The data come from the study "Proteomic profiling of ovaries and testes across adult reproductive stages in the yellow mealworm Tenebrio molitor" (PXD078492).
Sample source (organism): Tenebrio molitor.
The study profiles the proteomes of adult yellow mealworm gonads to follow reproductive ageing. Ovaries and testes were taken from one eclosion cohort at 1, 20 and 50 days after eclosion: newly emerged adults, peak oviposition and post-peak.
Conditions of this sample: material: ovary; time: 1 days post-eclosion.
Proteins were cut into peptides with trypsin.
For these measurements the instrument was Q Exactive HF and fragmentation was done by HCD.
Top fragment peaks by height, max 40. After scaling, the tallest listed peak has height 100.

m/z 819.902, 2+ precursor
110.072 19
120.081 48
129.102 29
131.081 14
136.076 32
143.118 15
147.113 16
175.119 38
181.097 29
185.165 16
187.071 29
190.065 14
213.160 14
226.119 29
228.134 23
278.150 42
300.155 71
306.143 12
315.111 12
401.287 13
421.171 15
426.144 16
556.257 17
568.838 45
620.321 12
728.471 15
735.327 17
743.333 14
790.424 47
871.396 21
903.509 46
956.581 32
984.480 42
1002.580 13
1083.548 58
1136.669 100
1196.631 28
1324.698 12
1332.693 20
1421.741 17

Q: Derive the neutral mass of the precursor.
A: 1637.789 Da = 2 × (m/z − 1.00728).

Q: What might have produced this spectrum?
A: (cam)-C(cam)PQIVIQFYEER
Confidence in the match: strong, 85%

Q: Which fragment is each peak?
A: 120.081 = imm. F, 136.076 = imm. Y, 175.119 = y1, 190.065 = a1, 315.111 = b2, 426.144 = b3-NH3, 556.257 = b4, 743.333 = y5, 871.396 = y6, 984.480 = y7, 1083.548 = y8, 1196.631 = y9, 1324.698 = y10, 1421.741 = y11

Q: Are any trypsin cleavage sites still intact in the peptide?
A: None were missed.

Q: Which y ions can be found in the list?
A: y1, y5, y6, y7, y8, y9, y10 and y11.

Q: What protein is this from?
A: Chromo domain-containing protein (GEV33_000972, A0A8J6HVX9), residues 211 to 222 (shared; other genes: 1).

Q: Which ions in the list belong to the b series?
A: b2 and b4.